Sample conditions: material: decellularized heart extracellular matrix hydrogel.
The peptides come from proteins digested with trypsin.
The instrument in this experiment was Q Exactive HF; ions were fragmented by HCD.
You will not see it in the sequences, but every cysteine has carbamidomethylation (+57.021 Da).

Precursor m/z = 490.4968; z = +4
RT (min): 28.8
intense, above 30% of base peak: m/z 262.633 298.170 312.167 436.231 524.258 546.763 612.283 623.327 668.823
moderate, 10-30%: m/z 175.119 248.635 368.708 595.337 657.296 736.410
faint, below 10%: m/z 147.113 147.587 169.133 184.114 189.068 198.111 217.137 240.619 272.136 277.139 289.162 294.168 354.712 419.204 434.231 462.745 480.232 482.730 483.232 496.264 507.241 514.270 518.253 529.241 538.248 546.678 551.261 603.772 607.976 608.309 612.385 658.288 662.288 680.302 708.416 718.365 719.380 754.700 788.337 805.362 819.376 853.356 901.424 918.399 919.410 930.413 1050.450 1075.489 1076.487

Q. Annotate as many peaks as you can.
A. 147.59: b2++, 175.12: y1, 189.07: internal MG, 198.11: b3++, 262.63: b4++, 272.14: y2-NH3, 277.14: b2-NH3, 289.16: y2, 294.17: b2, 312.17: b5++, 368.71: b6++, 419.20: y3-NH3, 434.23: b7++, 436.23: y3, 462.75: b8++, 482.73: y7++, 483.23: y7++ isotope, 496.26: a4, 518.25: y8++, 524.26: b4, 529.24: internal QRED, 538.25: y9-NH3++, 546.76: y9++, 551.26: y4, 603.77: y10-NH3++, 607.98: y15+++, 608.31: y15+++ isotope, 612.28: y10++, 623.33: b5, 662.29: y5-H2O, 668.82: y11++, 680.30: y5, 708.42: a6, 718.37: y12++, 719.38: b6-NH3, 736.41: b6, 819.38: y6-NH3, 1075.49: y9-NH3, 1076.49: y9-NH3 isotope

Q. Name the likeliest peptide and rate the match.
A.
#1 HRTEVLMGAQREDFNR [0.99]

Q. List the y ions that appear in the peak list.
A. y1, y2, y3, y4, y5, y7, y8, y9, y10, y11, y12 and y15.

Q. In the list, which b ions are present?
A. b2, b3, b4, b5, b6, b7 and b8.

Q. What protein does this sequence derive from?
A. Laminin subunit beta-2 (LAMB2, A0A8D0Q8X1), residues 1454 to 1469 (other genes whose proteins hold it: 17).

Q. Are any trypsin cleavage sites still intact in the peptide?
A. The enzyme failed to cut after R2 and R11, giving a count of 2.